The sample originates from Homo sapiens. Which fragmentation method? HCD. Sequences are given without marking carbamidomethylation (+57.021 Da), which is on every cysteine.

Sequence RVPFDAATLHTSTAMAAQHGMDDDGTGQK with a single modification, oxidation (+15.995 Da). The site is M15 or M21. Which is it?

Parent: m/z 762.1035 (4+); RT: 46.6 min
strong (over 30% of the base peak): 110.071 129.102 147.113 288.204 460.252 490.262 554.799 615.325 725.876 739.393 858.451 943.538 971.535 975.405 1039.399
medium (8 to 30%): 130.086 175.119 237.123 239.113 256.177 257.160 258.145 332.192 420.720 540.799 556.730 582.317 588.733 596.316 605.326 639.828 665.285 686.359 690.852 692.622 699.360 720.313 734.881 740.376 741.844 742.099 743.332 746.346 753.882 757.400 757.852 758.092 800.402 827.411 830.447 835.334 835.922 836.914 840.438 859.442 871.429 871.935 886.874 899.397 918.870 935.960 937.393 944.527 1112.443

The site turns out to be M21: RVPFDAATLHTSTAMAAQHGM[Oxidation]DDDGTGQK. b15 2+ at 800.402, b16 2+ at 835.922 and y10 at 1039.399 will fit M21 but will not fit M15.

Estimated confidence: near certain, 99%
Explained peaks: imm(H) = 110.071, b7-H2O = 739.393, b9 = 971.535, b5 = 615.325, y1-H2O = 129.102, y5 = 490.262, a9 = 943.538, b8 = 858.451, b10 2+ = 554.799, b14-H2O 2+ = 725.876, y1 = 147.113, y10 = 1039.399, y10-CH4SO = 975.405, b11 2+ = 605.326, b14 2+ = 734.881, b16 2+ = 835.922, b7 = 757.400, b15 2+ = 800.402, b8-H2O = 840.438, parent-NH3 4+ = 757.852, y11 2+ = 588.733, y3 = 332.192, b6 = 686.359, b17 2+ 13C = 871.935, y1-NH3 = 130.086, b7-NH3 = 740.376, y18-CH4SO 2+ = 886.874, y18 2+ = 918.870, b13-NH3 2+ = 690.852, b13 2+ = 699.360, y7 = 720.313, a8 = 830.447, b11-H2O 2+ = 596.316, y2-NH3 = 258.145, b2 = 256.177, y5-NH3 2+ = 237.123, y11-CH4SO 2+ = 556.730, b17 2+ = 871.429, b12-H2O 2+ = 639.828, y2-H2O = 257.160, y8 = 835.334, b16-NH3 2+ = 827.411, b8-H2O 2+ = 420.720, internal HT = 239.113